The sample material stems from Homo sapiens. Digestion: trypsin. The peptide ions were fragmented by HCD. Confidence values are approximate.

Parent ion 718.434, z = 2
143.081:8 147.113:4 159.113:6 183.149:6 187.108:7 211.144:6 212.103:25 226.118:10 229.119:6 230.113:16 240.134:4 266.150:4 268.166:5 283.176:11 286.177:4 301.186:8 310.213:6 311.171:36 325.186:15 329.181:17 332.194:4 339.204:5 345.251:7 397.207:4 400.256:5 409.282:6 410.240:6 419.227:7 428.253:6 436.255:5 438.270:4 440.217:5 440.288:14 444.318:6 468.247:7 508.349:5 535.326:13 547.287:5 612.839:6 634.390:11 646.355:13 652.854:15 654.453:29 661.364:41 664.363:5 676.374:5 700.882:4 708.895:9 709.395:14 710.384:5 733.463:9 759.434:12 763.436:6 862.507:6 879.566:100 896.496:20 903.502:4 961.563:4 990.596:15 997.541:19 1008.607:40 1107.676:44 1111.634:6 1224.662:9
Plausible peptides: {"AASVVQ(+0.98)PQPLVVVK": "90%"}
Backbone bonds with an ion: 9 of 13 | Protein: Bromodomain-containing protein 4 (BRD4, O60885)
Fragment assignments:
143.081 8 b2
147.113 4 y1
159.113 6 int SV-CO
183.149 6 int PL-CO
187.108 7 int SV
211.144 6 int PL
212.103 25 b3-H2O
226.118 10 int PQ
229.119 6 int VQ(+0.98)
230.113 16 b3
240.134 4 ?
266.150 4 ?
268.166 5 int SVV-H2O
283.176 11 ?
286.177 4 int SVV
301.186 8 a4
310.213 6 int PLV
311.171 36 b4-H2O
325.186 15 ?
329.181 17 b4
332.194 4 ?
339.204 5 int QPL
345.251 7 y3
397.207 4 ?
400.256 5 a5
409.282 6 int PLVV
410.240 6 b5-H2O
419.227 7 ?
428.253 6 b5
436.255 5 int PQPL
438.270 4 int QPLV
440.217 5 ?
440.288 14 y8^2
444.318 6 y4
468.247 7 ?
508.349 5 int PLVVV
535.326 13 int PQPLV
547.287 5 ?
612.839 6 ?
634.390 11 int PQPLVV
646.355 13 ?
652.854 15 ?
654.453 29 y6
661.364 41 ?
664.363 5 ?
676.374 5 ?
700.882 4 ?
708.895 9 ?
709.395 14 ?
710.384 5 ?
733.463 9 ?
759.434 12 ?
763.436 6 ?
862.507 6 ?
879.566 100 y8
896.496 20 ?
903.502 4 ?
961.563 4 ?
990.596 15 ?
997.541 19 ?
1008.607 40 y9
1107.676 44 y10
1111.634 6 ?
1224.662 9 ?